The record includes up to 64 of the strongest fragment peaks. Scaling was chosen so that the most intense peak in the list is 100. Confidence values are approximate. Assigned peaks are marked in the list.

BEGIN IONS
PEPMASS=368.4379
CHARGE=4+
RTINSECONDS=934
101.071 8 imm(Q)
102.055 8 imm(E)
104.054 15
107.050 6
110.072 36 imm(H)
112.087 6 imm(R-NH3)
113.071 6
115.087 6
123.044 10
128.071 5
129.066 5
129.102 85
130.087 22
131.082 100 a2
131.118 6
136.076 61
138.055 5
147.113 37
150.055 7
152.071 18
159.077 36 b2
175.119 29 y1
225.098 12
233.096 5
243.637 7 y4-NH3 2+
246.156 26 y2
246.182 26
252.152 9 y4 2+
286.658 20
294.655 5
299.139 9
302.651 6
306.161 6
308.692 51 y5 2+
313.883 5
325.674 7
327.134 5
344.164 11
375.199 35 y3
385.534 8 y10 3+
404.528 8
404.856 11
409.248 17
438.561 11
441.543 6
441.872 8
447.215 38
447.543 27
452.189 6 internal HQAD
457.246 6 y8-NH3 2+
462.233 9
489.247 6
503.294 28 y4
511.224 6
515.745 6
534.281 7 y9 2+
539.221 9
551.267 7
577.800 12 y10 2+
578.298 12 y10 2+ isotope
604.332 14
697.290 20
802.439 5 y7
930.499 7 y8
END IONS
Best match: SASASHQADIKEAR (prob. 99%)
Mods: none
Mass error: +0.2 ppm
Measured neutral mass: 1469.722 Da
Stretches of unproven order: S1-A2, S3-A4, A8-D9

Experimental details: The material is from Homo sapiens. Peptides were generated by digestion with trypsin. The fragmentation method was HCD.